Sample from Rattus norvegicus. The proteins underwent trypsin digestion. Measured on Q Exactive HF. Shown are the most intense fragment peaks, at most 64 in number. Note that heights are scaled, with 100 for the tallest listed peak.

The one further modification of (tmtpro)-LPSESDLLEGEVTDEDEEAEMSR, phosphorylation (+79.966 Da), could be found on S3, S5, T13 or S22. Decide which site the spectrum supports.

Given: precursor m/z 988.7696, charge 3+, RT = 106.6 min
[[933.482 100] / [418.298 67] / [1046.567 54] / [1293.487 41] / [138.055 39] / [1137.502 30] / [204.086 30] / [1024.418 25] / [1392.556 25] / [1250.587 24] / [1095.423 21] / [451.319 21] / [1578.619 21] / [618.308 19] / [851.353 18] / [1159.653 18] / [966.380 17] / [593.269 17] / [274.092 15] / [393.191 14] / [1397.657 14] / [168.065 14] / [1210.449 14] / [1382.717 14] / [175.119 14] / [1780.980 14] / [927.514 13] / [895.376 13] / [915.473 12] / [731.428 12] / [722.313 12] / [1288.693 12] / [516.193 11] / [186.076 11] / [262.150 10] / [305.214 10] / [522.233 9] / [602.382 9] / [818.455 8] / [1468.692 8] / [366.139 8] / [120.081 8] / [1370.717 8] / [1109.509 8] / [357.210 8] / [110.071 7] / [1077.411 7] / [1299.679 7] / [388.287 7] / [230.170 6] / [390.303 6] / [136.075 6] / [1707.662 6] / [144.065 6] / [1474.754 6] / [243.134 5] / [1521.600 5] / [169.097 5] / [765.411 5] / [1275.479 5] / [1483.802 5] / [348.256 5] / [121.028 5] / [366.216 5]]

site: T13 | peptide: (tmtpro)-LPSESDLLEGEVT(ph)DEDEEAEMSR. The evidence from b6 at 933.482, b7 at 1046.567 and b8 at 1159.653 fits T13 and not S5. A fit to y7 at 851.353, y8 at 966.380 and y9 at 1095.423 is obtained with T13 and not with S22. With the modification on T13 there is a fit to b6 at 933.482, b7 at 1046.567 and b8 at 1159.653; with it on S3 there is not.

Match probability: 99%
What each peak is:
m/z 175.119: y1
m/z 243.134: int LE
m/z 262.150: y2
m/z 305.214: intact tag
m/z 390.303: a1
m/z 393.191: y3
m/z 418.298: b1
m/z 516.193: int PSESD
m/z 522.233: y4
m/z 593.269: y5
m/z 602.382: b3
m/z 722.313: y6
m/z 731.428: b4
m/z 818.455: b5
m/z 851.353: y7
m/z 915.473: b6-H2O
m/z 933.482: b6
m/z 966.380: y8
m/z 1046.567: b7
m/z 1077.411: y9-H2O
m/z 1095.423: y9
m/z 1159.653: b8
m/z 1210.449: y10
m/z 1288.693: b9
m/z 1293.487: y11-H3PO4
m/z 1392.556: y12-H3PO4
m/z 1474.754: b11
m/z 1521.600: y13-H3PO4
m/z 1578.619: y14-H3PO4
m/z 1707.662: y15-H3PO4